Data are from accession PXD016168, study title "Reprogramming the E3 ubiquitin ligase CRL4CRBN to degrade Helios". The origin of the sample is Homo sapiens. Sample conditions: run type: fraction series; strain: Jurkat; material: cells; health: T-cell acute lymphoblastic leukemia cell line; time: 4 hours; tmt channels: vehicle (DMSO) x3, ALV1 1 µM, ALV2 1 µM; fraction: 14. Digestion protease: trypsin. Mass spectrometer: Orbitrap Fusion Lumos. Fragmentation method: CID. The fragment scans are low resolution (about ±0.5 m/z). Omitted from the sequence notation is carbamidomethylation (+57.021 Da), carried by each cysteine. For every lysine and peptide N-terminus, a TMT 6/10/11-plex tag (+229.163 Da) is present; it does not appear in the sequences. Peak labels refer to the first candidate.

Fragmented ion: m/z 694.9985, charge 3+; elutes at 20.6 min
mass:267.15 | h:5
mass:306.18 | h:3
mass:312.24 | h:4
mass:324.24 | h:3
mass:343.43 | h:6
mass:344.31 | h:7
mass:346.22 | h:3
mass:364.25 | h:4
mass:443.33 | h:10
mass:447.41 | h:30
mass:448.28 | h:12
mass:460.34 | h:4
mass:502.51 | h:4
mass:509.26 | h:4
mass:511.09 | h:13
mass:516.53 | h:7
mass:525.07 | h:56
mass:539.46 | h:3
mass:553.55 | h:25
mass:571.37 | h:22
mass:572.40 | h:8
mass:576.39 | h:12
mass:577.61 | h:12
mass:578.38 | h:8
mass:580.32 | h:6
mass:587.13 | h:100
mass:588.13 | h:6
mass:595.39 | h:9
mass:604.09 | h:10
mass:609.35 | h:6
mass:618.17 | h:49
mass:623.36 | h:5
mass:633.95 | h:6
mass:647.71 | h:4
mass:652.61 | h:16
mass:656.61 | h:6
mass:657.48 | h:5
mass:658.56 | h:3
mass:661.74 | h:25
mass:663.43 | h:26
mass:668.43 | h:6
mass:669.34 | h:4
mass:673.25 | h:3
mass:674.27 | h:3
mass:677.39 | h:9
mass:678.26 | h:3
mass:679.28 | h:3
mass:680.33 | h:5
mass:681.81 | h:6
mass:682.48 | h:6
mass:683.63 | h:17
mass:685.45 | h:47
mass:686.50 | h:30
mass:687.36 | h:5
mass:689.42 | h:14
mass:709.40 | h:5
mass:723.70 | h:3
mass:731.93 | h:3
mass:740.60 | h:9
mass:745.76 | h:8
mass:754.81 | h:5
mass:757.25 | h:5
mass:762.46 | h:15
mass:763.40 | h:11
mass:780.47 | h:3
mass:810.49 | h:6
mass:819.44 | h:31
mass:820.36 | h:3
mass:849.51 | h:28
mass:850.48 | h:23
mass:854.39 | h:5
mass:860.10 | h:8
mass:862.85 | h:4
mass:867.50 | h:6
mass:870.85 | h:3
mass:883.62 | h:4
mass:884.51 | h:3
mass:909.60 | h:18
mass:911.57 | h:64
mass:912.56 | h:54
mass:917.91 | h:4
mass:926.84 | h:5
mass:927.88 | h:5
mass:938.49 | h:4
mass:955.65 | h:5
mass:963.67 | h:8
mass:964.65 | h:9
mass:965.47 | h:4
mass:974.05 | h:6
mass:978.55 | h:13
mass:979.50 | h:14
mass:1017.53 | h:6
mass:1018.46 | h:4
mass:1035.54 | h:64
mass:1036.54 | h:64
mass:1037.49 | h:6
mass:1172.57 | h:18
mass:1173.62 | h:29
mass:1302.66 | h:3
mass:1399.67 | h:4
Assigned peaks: 344.31 b(1) | 443.33 b(2) | 447.41 y(4) | 448.28 y(4) 13C | 525.07 b(7)++ | 553.55 b(8)++ | 571.37 b(3) | 572.40 b(3) 13C | 576.39 y(5) | 587.13 y(10)++ | 618.17 b(9)++ | 652.61 b(10)-H2O++ | 661.74 b(10)++ | 668.43 b(4)-NH3 | 685.45 b(4) | 689.42 precursor-H2O+++ | 762.46 y(6) | 849.51 y(7) | 911.57 b(6) | 978.55 y(8) | 1017.53 y(9)-H2O | 1035.54 y(9) | 1172.57 y(10)
Potential peptides: {"NVQNPEHGESWESQGR": "99%"}
Error: +0.9 ppm
Share of listed intensity explained: 49%
Bond coverage: 11 of 15
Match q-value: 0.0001
Protein: Zinc finger protein with KRAB and SCAN domains 4 (ZKSCAN4, Q969J2)
Residues the ladder does not order: P5-E6, S13-R16